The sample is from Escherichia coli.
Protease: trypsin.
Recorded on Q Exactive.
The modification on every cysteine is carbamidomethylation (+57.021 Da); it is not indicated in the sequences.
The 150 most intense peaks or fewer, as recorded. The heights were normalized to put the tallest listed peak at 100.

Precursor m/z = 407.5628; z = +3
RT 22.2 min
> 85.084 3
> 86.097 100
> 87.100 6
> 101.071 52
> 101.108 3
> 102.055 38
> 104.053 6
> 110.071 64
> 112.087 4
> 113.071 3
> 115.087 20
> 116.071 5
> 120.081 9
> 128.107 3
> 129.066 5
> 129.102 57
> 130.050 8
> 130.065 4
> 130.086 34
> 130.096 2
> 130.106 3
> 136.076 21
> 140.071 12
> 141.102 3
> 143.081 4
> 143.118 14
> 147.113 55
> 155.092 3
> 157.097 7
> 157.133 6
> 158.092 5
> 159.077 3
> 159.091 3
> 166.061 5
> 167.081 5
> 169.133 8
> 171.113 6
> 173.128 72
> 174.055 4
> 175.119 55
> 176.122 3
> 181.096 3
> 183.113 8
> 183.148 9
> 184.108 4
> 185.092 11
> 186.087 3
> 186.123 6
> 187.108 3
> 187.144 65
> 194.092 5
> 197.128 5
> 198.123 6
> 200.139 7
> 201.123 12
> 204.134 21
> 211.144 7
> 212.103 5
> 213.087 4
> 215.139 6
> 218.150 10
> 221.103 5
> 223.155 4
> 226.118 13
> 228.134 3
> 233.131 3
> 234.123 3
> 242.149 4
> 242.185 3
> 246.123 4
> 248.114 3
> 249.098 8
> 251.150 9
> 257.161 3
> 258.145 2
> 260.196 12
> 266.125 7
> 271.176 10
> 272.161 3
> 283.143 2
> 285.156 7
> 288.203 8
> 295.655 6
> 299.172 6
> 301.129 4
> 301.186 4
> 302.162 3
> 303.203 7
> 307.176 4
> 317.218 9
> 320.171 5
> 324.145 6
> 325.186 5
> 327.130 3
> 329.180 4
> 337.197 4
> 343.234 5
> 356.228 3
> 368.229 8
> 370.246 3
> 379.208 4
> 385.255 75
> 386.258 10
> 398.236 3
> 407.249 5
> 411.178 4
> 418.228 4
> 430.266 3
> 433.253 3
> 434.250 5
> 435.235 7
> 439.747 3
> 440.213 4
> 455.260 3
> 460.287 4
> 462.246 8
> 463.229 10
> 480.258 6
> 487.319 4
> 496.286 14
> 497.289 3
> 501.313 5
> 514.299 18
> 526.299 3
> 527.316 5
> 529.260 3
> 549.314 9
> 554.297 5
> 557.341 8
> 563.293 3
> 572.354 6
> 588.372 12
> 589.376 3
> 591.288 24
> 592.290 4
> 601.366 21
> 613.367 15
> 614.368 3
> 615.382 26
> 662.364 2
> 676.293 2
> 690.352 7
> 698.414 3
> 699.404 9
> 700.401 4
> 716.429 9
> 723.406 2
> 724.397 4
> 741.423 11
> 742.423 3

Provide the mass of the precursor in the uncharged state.
1219.667 Da, the result of (m/z minus 1.00728) times 3.

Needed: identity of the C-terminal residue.
Arginine, written R.

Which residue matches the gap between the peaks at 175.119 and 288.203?
The peaks are 113.084 apart, matching leucine or isoleucine (L/I) with residue mass 113.084.

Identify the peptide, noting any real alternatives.
QTLHQVEPLR (confidence 99%)

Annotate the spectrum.
175.12 [y1], 288.20 [y2], 385.26 [y3], 514.30 [y4], 613.37 [y5], 741.42 [y6], 439.75 [y7^2], 496.29 [y8^2], 480.26 [b4], 158.09 [y1-NH3], 271.18 [y2-NH3], 368.23 [y3-NH3], 724.40 [y6-NH3], 212.10 [b2-H2O], 213.09 [b2-NH3], 325.19 [b3-H2O], 462.25 [b4-H2O], 463.23 [b4-NH3], 591.29 [b5-NH3], 295.66 [b5-H2O^2], 690.35 [b6-NH3], 101.07 [a1], 379.21 [internal-LHQ], 86.10 [L/I immonium], 102.06 [E immonium], 110.07 [H immonium], 112.09 [R-NH3 immonium], 87.10 [L/I immonium 13C], 176.12 [y1 13C], 386.26 [y3 13C], 592.29 [b5-NH3 13C], 614.37 [y5 13C], 742.42 [y6 13C]

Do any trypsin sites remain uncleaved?
It has none.

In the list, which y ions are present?
y1, y2, y3, y4, y5, y6, y7 and y8.

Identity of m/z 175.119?
The signal at m/z 175.119 is annotated y1: the last residue (R), charge 1+.

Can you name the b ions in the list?
b4.